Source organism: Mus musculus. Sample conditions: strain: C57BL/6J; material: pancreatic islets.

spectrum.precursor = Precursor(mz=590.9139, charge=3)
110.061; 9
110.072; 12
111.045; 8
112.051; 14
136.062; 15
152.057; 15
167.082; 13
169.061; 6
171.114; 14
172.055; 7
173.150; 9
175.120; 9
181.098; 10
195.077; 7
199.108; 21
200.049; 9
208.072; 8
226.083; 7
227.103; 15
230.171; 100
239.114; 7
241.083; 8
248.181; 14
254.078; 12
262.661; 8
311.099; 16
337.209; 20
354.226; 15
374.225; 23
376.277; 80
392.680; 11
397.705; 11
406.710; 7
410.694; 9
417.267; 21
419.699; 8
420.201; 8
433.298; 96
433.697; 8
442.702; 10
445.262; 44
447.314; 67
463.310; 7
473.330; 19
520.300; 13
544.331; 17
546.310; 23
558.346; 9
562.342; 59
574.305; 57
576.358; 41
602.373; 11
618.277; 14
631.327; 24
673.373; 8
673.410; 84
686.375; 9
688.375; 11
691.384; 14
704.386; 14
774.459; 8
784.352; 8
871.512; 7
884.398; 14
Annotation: 376.277 -> y1 +K(+229.16) | 433.298 -> y2 +G | 562.342 -> y3 +E | 691.384 -> y4 +E | 374.225 -> b2 +(+229.16)-GS | 445.262 -> b3 +A | 574.305 -> b4 +E | 631.327 -> b5 +G | 544.331 -> y3-H2O | 673.373 -> y4-H2O | 417.267 -> a3 | 546.310 -> a4 | 230.171 -> tag ion
Matches:
  (+229.16)-GSAEGS(+79.97)S(+79.97)DEEGK(+229.16) [secure]
Modifications: a TMT 6/10/11-plex tag on the N-terminus, phosphorylation on S6, phosphorylation on S7 and a TMT 6/10/11-plex tag on K12
Formula: C59[13C]8H111N15[15N]2O34P2
Monoisotopic mass: 1769.7164 Da
Share of listed intensity explained: 44%
Source protein: Hepatoma-derived growth factor (Hdgf, P51859)
Position in protein: 127-138
Protein's organism: Mus musculus